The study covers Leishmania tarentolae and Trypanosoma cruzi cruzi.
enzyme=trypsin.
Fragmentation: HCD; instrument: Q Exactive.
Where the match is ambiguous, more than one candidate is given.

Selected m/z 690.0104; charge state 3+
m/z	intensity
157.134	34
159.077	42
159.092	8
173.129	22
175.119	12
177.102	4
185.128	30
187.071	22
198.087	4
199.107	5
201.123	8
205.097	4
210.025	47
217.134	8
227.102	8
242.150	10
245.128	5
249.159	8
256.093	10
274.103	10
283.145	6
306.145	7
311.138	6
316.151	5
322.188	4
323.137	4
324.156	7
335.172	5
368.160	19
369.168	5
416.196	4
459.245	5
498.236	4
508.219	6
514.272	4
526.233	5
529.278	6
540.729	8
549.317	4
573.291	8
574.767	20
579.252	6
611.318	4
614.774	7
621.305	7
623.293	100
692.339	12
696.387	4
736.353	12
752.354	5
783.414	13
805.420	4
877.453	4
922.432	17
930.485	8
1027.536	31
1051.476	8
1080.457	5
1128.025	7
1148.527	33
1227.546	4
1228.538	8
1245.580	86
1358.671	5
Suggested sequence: LAGTGFYIPPEWYNHFR, probability 99%
Modified residues: none
Elemental formula: C101H134N24O24
Error: +4.4 ppm
Share of listed intensity explained: 63%
Bond coverage: 12 of 16
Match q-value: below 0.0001
Protein: Uncharacterized protein (LtaPh_1500700, A0A640KBX9)
Position in protein: 40-56
Measured neutral mass: 2067.009 Da
Residues whose order the peaks leave open: L1-A2, T4-Y7
Assignments: 157.134 a2 | 159.077 GT internal | 159.092 Imm-W | 175.119 y1 | 177.102 GF-CO internal | 185.128 b2 | 199.107 PE-CO internal | 205.097 GF internal | 227.102 PE internal | 242.150 b3 | 283.145 FY-CO internal | 306.145 TGF internal | 311.138 FY internal | 322.188 y2 | 324.156 PPE internal | 368.160 GFY internal | 459.245 y3 | 529.278 b6-H2O | 573.291 y4 | 574.767 y8(2+) | 614.774 y9-NH3(2+) | 623.293 y9(2+) | 692.339 b7-H2O | 736.353 y5 | 805.420 b8-H2O | 922.432 y6 | 1051.476 y7 | 1148.527 y8 | 1245.580 y9 | 1358.671 y10